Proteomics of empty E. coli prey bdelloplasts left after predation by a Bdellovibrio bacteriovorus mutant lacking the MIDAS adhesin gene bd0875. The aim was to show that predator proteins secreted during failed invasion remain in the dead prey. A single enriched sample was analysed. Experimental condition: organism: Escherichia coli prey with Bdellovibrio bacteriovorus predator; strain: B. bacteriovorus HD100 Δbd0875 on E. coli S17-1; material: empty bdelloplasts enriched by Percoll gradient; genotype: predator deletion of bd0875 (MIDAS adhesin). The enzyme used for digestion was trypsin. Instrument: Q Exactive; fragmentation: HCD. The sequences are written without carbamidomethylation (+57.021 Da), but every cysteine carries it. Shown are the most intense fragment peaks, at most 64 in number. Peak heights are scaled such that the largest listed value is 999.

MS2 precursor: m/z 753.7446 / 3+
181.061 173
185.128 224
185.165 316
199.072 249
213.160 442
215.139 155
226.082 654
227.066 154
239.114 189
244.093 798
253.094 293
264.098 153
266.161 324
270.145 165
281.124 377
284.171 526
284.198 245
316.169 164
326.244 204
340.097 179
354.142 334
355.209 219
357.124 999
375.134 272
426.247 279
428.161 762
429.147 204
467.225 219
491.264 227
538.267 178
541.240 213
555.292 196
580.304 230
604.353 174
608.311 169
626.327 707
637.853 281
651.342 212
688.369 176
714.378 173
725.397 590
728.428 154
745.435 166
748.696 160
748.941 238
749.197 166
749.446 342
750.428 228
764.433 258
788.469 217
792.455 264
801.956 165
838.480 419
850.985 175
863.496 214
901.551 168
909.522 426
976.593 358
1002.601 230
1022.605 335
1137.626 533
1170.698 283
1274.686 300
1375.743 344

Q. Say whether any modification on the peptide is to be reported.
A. Negative.

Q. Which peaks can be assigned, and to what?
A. [(357.124, "b3-H2O"), (244.093, "b2"), (428.161, "b4-H2O"), (626.327, "y6"), (226.082, "b2-H2O"), (725.397, "y7"), (1137.626, "y11"), (284.171, "y2"), (213.160, "internal-LV"), (909.522, "y9"), (838.480, "y8"), (1375.743, "y13"), (1022.605, "y10"), (354.142, "internal-THD"), (266.161, "y2-H2O"), (185.165, "internal-LV-CO"), (1274.686, "y12"), (253.094, "internal-HD"), (637.853, "y12++"), (426.247, "y4"), (375.134, "b3"), (792.455, "y15-H2O++"), (284.198, "internal-ALV"), (185.128, "internal-AL"), (355.209, "y3"), (467.225, "internal-ITHD"), (541.240, "b5-H2O"), (326.244, "internal-LVL"), (429.147, "b4-NH3"), (555.292, "y5"), (239.114, "internal-TH"), (538.267, "y5-NH3"), (688.369, "y13++"), (850.985, "y16++"), (608.311, "y6-H2O"), (316.169, "internal-MAL"), (215.139, "internal-IT"), (227.066, "b2-NH3")]

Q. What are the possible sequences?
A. {"ENMALVLITHDLALVAEAAHK": 0.99}

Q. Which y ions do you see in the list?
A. y2, y3, y4, y5, y6, y7, y8, y9, y10, y11, y12, y13 and y16.

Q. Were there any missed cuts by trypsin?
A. Zero missed sites.